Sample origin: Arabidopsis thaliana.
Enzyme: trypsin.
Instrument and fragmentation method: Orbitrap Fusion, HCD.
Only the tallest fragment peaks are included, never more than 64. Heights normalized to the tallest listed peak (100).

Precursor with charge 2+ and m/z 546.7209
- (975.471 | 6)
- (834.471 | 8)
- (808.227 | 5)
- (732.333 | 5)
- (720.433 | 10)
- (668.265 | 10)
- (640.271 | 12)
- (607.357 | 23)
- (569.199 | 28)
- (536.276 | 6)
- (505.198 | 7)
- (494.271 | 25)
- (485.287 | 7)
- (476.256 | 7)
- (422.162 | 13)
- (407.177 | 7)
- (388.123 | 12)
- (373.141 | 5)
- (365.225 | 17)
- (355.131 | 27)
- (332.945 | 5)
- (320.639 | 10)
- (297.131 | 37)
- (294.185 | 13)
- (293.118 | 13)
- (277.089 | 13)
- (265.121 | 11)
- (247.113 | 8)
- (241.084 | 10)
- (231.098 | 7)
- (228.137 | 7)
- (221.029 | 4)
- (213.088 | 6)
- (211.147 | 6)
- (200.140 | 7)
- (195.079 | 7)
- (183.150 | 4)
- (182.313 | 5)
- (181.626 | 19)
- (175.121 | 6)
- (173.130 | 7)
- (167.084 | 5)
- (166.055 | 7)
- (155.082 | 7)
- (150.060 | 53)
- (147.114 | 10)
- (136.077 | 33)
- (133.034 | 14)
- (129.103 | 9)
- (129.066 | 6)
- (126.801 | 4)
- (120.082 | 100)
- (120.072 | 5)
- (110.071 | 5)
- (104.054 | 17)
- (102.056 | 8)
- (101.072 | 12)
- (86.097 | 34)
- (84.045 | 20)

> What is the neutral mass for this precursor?
1091.427 Da = 2 × (m/z − 1.00728).

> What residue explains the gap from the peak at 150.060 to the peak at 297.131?
The spacing of 147.071 matches phenylalanine (F), whose residue mass is 147.068.

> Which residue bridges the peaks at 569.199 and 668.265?
With a residue mass of 99.068, valine (V) matches the gap of 99.066.

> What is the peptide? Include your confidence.
YEEM[+15.9949]VQFM [very high, 99%]

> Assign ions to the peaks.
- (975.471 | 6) ?
- (834.471 | 8) ?
- (808.227 | 5) ?
- (732.333 | 5) b6-CH4SO
- (720.433 | 10) ?
- (668.265 | 10) b5
- (640.271 | 12) a5
- (607.357 | 23) ?
- (569.199 | 28) b4
- (536.276 | 6) ?
- (505.198 | 7) b4-CH4SO
- (494.271 | 25) ?
- (485.287 | 7) ?
- (476.256 | 7) ?
- (422.162 | 13) b3
- (407.177 | 7) y3-H2O
- (388.123 | 12) ?
- (373.141 | 5) ?
- (365.225 | 17) ?
- (355.131 | 27) ?
- (332.945 | 5) ?
- (320.639 | 10) ?
- (297.131 | 37) y2
- (294.185 | 13) ?
- (293.118 | 13) b2
- (277.089 | 13) ?
- (265.121 | 11) a2
- (247.113 | 8) ?
- (241.084 | 10) ?
- (231.098 | 7) ?
- (228.137 | 7) ?
- (221.029 | 4) ?
- (213.088 | 6) ?
- (211.147 | 6) ?
- (200.140 | 7) ?
- (195.079 | 7) ?
- (183.150 | 4) ?
- (182.313 | 5) ?
- (181.626 | 19) ?
- (175.121 | 6) ?
- (173.130 | 7) ?
- (167.084 | 5) ?
- (166.055 | 7) ?
- (155.082 | 7) ?
- (150.060 | 53) y1
- (147.114 | 10) ?
- (136.077 | 33) imm(Y)
- (133.034 | 14) ?
- (129.103 | 9) ?
- (129.066 | 6) ?
- (126.801 | 4) ?
- (120.082 | 100) imm(F)
- (120.072 | 5) ?
- (110.071 | 5) ?
- (104.054 | 17) imm(M)
- (102.056 | 8) imm(E)
- (101.072 | 12) imm(Q)
- (86.097 | 34) ?
- (84.045 | 20) imm(E-H2O)

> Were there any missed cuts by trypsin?
None were missed.

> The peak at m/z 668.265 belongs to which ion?
That's b5 at m/z 668.265, in other words the first 5 residues (YEEMV), charge 1+.

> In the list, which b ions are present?
b2, b3, b4 and b5.

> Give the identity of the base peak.
m/z: 120.082 | Ion: imm(F) | Description: the immonium ion of phenylalanine